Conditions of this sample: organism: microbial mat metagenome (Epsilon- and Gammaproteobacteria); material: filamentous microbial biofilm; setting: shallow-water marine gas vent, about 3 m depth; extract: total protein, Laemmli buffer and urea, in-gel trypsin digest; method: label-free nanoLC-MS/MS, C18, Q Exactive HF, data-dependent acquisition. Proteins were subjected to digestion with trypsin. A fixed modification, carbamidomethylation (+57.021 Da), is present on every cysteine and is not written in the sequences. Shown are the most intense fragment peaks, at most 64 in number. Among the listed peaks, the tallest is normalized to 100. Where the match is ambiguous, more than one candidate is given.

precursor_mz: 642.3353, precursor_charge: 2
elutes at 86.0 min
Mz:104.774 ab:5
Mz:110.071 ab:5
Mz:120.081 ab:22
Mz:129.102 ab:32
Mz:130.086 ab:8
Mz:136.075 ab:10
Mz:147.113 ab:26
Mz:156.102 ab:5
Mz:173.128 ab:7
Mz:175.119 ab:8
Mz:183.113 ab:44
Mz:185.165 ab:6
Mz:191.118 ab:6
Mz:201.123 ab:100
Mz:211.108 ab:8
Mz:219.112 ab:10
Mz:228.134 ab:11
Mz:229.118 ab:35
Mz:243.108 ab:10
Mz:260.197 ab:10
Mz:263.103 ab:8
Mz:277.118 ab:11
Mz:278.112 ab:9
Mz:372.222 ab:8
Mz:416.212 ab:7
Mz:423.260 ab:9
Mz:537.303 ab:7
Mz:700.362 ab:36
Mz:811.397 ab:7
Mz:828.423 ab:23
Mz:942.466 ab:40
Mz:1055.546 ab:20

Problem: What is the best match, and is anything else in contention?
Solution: EVLNQYNYLK
Confidence in the match: 0.99

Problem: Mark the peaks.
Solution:
129.102 y1-H2O
130.086 y1-NH3
136.075 immonium Y
147.113 y1
201.123 a2
211.108 b2-H2O
228.134 internal-LN
229.118 b2
243.108 internal-NQ
260.197 y2
278.112 internal-YN
423.260 y3
537.303 y4
700.362 y5
811.397 y6-NH3
828.423 y6
942.466 y7
1055.546 y8